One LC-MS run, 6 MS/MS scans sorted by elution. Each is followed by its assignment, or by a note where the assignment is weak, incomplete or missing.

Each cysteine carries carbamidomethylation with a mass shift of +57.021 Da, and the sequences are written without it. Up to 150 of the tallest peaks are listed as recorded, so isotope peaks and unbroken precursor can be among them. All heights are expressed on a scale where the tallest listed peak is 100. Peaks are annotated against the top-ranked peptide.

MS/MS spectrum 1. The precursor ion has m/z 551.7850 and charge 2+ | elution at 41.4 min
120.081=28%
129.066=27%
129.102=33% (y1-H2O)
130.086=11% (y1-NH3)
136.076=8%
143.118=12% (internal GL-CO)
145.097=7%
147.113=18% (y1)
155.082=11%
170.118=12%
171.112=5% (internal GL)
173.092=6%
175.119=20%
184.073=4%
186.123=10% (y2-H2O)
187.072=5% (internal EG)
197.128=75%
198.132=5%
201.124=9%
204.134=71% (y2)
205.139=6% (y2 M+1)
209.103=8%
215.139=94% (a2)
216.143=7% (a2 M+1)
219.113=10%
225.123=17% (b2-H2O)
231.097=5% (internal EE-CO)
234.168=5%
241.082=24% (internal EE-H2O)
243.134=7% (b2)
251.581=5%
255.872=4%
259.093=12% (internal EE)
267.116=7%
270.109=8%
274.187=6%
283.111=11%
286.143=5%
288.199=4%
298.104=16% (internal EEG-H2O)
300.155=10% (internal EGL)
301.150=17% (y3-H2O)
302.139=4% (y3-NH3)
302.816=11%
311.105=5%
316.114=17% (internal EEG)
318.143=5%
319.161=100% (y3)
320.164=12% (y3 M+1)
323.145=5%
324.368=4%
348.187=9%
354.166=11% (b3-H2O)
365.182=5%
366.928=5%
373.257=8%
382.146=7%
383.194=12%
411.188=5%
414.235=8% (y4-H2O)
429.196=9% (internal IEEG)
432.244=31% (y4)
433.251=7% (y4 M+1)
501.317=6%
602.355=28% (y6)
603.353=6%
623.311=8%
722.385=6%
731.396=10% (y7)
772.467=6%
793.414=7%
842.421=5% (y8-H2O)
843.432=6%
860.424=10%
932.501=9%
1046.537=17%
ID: EIEEGLIN(+0.98)GK
How sure: near certain
Close rivals: none found

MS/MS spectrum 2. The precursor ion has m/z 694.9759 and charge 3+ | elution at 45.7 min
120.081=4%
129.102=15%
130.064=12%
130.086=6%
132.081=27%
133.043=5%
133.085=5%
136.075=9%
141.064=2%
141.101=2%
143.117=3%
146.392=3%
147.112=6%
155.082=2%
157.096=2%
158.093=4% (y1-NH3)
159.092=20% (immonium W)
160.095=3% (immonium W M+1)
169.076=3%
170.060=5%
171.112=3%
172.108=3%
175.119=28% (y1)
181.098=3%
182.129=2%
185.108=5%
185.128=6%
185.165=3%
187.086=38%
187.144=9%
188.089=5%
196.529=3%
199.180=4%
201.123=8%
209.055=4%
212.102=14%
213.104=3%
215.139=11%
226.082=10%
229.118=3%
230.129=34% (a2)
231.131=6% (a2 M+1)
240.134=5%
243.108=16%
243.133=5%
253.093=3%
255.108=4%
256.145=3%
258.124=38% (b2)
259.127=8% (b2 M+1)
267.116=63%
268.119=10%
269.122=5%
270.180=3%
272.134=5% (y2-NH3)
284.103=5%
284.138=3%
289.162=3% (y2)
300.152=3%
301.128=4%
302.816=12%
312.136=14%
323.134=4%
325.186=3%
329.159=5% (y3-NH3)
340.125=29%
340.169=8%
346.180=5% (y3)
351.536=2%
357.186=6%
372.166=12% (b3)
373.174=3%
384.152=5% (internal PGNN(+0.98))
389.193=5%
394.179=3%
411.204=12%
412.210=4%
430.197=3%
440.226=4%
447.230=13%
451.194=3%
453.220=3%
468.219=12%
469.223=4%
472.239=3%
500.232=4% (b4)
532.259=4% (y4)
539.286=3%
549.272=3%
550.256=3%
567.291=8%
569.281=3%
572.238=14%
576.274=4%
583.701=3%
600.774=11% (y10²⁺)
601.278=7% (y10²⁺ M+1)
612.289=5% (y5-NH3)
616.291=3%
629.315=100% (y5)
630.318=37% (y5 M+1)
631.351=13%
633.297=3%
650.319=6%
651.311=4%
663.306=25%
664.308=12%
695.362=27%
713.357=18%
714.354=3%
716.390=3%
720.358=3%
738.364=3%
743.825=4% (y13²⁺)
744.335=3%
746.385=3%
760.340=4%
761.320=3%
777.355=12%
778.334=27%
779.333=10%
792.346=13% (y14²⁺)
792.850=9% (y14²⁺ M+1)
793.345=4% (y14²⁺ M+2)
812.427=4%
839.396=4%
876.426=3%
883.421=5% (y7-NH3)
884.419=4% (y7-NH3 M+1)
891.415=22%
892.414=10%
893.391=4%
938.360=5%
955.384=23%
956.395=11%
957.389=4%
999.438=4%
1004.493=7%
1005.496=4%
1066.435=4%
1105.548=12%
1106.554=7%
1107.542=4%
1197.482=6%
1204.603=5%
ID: AWNQPGNN(+0.98)GQDRDPWGNR
How sure: likely
Close rivals: AWNQPGN(+0.98)NGQDRDPWGNR [long shot]

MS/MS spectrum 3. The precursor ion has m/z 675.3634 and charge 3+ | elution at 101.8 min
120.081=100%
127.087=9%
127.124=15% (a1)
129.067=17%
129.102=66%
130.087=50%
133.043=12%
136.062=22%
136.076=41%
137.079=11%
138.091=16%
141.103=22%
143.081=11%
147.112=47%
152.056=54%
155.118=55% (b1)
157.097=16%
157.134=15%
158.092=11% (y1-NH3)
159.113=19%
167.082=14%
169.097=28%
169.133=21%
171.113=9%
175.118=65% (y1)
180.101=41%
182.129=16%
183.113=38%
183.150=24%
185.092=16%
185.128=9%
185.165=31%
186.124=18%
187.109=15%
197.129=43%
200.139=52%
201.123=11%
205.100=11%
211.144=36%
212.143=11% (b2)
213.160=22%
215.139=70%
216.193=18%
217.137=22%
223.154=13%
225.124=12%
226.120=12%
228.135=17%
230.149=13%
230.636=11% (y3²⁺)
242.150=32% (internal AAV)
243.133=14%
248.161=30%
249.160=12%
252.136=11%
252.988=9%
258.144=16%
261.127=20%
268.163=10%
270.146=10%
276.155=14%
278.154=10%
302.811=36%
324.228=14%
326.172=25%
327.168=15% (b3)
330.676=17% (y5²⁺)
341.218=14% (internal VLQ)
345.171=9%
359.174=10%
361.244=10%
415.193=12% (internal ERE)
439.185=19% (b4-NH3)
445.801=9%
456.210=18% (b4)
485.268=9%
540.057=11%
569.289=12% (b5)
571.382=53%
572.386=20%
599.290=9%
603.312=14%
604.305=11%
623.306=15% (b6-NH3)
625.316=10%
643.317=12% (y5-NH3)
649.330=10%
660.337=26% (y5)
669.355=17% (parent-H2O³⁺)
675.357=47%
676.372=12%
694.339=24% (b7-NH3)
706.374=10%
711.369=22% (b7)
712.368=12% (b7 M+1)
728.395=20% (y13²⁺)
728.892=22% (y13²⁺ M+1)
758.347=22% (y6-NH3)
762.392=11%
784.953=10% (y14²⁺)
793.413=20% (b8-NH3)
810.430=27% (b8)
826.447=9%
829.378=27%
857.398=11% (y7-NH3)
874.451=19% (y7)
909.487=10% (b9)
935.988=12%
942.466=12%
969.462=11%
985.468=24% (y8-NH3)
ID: (+26.02)-KGDEIAAVVLQVDAERER
How sure: likely
Close rivals: none found

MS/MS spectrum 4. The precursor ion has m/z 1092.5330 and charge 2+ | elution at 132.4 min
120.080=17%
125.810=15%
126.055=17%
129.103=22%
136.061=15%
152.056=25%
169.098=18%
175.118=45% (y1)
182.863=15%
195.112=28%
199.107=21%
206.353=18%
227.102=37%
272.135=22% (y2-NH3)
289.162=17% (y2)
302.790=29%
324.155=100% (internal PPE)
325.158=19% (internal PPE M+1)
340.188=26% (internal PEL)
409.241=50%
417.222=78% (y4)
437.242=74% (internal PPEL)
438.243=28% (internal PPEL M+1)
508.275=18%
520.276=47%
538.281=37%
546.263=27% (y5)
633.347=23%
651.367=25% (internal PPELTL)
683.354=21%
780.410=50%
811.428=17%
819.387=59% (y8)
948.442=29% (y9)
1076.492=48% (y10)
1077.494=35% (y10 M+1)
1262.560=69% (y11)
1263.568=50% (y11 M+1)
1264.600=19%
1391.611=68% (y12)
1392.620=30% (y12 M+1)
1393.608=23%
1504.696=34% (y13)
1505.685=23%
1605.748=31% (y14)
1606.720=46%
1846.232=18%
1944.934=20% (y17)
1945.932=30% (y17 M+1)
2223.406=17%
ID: AAPPELTLEWQESSVEGANR
How sure: near certain
Close rivals: none found

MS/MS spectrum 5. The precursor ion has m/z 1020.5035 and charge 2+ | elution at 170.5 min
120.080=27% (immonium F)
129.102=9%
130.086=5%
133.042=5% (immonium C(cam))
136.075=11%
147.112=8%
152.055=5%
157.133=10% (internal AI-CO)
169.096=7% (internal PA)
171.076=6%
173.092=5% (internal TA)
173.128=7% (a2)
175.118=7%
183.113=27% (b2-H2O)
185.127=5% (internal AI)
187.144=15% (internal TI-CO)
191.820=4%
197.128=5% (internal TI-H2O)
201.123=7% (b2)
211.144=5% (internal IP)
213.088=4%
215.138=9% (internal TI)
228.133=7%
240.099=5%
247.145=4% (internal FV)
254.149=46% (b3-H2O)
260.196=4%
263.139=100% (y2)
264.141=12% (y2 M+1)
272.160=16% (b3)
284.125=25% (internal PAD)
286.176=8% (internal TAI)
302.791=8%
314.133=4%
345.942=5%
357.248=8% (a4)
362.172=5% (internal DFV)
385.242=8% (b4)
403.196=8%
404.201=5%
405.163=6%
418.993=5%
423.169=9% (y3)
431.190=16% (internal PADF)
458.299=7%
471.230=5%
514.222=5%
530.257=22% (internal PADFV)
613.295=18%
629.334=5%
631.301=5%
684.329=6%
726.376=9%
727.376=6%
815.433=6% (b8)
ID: VTAIPADFVTIASTETCPF
How sure: very likely
Close rivals: none found

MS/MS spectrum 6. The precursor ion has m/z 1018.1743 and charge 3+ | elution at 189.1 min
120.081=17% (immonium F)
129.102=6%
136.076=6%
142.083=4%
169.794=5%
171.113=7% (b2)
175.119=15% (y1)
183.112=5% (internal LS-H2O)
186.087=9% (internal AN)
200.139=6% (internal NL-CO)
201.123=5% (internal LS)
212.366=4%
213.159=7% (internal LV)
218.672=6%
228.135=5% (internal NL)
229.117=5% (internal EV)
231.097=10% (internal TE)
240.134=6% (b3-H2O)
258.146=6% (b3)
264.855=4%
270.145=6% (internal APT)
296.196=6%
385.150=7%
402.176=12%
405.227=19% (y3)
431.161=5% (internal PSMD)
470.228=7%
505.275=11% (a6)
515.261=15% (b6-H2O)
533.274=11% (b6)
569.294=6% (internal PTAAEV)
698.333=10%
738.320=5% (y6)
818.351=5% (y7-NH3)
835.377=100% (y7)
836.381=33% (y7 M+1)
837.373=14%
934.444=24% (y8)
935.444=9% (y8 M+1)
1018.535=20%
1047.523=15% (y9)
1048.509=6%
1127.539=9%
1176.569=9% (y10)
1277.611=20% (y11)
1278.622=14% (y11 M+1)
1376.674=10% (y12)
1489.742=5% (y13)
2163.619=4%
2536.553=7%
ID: GLSFGAPTAAEVEM(+15.99)ANLVTELVPSMDMVR with an M+1 precursor
How sure: very likely
Close rivals: none found

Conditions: Species listed for the study: Candida albicans and Proteus mirabilis HI4320. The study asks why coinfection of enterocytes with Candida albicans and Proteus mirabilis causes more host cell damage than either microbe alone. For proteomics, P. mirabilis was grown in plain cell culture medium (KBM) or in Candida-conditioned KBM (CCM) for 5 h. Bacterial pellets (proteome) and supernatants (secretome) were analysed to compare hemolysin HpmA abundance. Experimental condition: strain: HI4320; medium: KBM cell culture medium; treatment: none (unconditioned medium); time: 5 h. enzyme=trypsin. Instrument of acquisition: Q Exactive HF.